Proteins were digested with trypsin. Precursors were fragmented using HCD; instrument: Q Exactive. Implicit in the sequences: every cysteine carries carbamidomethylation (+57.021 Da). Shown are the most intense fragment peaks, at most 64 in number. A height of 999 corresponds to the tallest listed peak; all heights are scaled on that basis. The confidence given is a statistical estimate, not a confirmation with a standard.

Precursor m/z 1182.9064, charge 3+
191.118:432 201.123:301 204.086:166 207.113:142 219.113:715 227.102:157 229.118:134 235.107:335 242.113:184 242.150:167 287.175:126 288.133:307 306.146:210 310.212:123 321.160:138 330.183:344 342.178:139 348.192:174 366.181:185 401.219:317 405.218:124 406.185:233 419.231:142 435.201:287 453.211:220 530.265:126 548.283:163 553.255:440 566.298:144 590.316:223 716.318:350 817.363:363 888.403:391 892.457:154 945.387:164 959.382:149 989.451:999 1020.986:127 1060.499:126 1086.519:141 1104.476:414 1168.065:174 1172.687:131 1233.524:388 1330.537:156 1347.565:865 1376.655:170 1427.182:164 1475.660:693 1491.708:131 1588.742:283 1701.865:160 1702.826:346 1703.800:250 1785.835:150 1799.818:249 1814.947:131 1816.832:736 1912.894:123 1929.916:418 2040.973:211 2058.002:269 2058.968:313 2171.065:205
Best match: FAFSLETSASTAYLQINNLKNEDTATYFCAR
Probability correct: 0.99
Runners-up: -
Modified residues: only the fixed ones; Formula: C157H236N40O52S; Monoisotopic mass: 3545.6773 Da; Precursor mass error: +5.7 ppm; Bond coverage: 18 of 30; Neutral mass: 3545.697 Da
Peak identities: {"y_8": 989.451, "y_11": 1347.565, "y_15": 1816.832, "b_2": 219.113, "y_12": 1475.660, "y_4": 553.255, "a_2": 191.118, "y_16": 1929.916, "y_9": 1104.476, "y_7": 888.403, "y_10": 1233.524, "y_6": 817.363, "y_5": 716.318, "int. FSL-18": 330.183, "int. FS": 235.107, "int. AFS-18": 288.133, "int. SL": 201.123, "b_4-18": 435.201, "y_13": 1588.742, "y_15-17": 1799.818, "y_3": 406.185, "b_4": 453.211, "int. AFS": 306.146, "y_18": 2171.065, "b_3": 366.181, "int. FSL": 348.192, "int. LQ": 242.150, "b_5-18": 548.283, "y_11-17": 1330.537, "b_5": 566.298, "int. AFSL": 419.231, "int. FS-28": 207.113, "int. INN": 342.178, "y_17-17^2": 1020.986, "y_16-17": 1912.894}